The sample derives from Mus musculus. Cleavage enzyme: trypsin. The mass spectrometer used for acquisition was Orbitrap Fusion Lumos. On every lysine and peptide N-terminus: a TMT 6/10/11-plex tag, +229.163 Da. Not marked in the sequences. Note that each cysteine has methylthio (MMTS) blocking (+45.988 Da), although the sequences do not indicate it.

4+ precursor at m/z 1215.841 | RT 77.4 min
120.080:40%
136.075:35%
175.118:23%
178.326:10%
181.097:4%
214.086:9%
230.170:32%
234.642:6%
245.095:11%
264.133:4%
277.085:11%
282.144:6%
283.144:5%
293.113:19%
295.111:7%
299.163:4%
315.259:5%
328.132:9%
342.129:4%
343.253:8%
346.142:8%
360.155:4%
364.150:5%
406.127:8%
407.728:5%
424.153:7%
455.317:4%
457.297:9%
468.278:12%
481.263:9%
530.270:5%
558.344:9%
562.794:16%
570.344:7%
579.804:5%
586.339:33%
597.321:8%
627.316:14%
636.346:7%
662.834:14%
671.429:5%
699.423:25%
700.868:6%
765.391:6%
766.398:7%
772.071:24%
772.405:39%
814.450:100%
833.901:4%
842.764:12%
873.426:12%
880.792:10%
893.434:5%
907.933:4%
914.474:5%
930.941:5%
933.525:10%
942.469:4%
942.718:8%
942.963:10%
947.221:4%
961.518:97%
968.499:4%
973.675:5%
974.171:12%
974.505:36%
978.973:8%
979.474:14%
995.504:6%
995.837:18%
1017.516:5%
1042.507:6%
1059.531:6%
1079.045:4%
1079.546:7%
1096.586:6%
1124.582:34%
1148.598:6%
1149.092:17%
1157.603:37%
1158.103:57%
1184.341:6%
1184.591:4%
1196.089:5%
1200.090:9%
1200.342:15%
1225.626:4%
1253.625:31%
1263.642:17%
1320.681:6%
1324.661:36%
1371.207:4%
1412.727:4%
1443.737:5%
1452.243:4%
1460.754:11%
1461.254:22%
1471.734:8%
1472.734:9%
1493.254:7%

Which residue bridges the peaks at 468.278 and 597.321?
The step is 129.043; glutamate (E) has residue mass 129.043 and matches it.

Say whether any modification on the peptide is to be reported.
Yes. Present: oxidation on M11 and oxidation on M15.

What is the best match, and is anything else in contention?
LNEIDFYEAFM(ox)EEPM(ox)TIPDKPNSEEEIVSFVEEHRR
Confidence in the match: 99%

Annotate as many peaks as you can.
{"Imm-F": 120.080, "Imm-Y": 136.075, "y1": 175.118, "whole tag": 230.170, "y3^2": 234.642, "PM(ox) internal": 245.095, "M(ox)E internal": 277.085, "YE internal": 293.113, "FM(ox) internal": 295.111, "y4^2": 299.163, "a1": 315.259, "PM(ox)T-H2O internal": 328.132, "b1": 343.253, "PM(ox)T internal": 346.142, "YEA internal": 364.150, "M(ox)EE internal": 406.127, "FM(ox)E internal": 424.153, "KP internal": 455.317, "b2": 457.297, "y3": 468.278, "y8^2": 530.270, "a3": 558.344, "PDK internal": 570.344, "y9^2": 579.804, "b3": 586.339, "y4": 597.321, "y10^2": 636.346, "a4": 671.429, "b4": 699.423, "y11^2": 700.868, "y12^2": 765.391, "y17^3": 772.071, "y17^3+i": 772.405, "b5": 814.450, "y19^3": 842.764, "y14^2": 873.426, "a6": 933.525, "b6": 961.518, "y16^2": 978.973, "y16^2+i": 979.474, "y23^3": 995.504, "y23^3+i": 995.837, "y8-NH3": 1042.507, "y8": 1059.531, "a7": 1096.586, "b7": 1124.582, "y17-H2O^2": 1148.598, "y17-NH3^2": 1149.092, "y17^2": 1157.603, "y17^2+i": 1158.103, "a8": 1225.626, "b8": 1253.625, "y19^2": 1263.642, "b9": 1324.661, "a10": 1443.737, "b10": 1471.734, "b10+i": 1472.734}

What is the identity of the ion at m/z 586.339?
The peak at m/z 586.339 is the ion b3, which here means the first 3 residues (LNE), charge 1+.

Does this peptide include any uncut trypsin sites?
Yes; the enzyme missed 1, after R35.

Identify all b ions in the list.
b1, b2, b3, b4, b5, b6, b7, b8, b9 and b10.